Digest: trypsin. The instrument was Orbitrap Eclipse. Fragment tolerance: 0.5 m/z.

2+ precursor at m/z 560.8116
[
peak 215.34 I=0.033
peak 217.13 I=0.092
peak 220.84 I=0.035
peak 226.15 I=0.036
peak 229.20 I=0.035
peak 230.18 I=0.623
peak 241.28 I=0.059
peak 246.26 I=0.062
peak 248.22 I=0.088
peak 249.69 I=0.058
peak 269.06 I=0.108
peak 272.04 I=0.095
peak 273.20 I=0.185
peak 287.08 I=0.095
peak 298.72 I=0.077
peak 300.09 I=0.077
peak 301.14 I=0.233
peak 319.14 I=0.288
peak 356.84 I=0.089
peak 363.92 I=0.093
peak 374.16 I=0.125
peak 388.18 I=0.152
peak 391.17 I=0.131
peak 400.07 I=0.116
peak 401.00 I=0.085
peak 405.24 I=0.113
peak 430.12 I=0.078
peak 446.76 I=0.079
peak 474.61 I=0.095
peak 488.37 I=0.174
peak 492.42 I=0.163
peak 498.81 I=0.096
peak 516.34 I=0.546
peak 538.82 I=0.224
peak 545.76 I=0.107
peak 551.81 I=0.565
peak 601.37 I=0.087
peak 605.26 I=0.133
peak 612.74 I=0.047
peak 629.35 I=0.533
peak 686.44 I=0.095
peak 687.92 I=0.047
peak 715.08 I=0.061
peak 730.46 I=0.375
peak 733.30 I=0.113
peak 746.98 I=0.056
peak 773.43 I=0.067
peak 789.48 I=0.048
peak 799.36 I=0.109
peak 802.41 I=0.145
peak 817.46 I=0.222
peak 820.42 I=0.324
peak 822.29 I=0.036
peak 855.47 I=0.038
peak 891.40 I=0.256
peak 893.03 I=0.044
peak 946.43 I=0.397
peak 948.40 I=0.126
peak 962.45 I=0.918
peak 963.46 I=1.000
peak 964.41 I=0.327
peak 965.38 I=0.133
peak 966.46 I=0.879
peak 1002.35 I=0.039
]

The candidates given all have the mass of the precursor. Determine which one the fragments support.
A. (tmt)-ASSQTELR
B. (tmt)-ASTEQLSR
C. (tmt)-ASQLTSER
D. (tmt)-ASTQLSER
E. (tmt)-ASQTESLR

Answer: C
The number of matched b and y ions is 5 for A, 5 for B, 13 for C, 8 for D and 7 for E.

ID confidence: 99%
Ion assignments: a1 at 273.20 | y2-NH3 at 287.08 | b1 at 301.14 | y3-NH3 at 374.16 | b2 at 388.18 | y3 at 391.17 | a3 at 488.37 | b3 at 516.34 | precursor-H2O^2+ at 551.81 | a4 at 601.37 | y5 at 605.26 | b4 at 629.35 | b5 at 730.46 | y6 at 733.30 | a6 at 789.48 | b6-H2O at 799.36 | y7-H2O at 802.41 | b6 at 817.46 | y7 at 820.42 | b7 at 946.43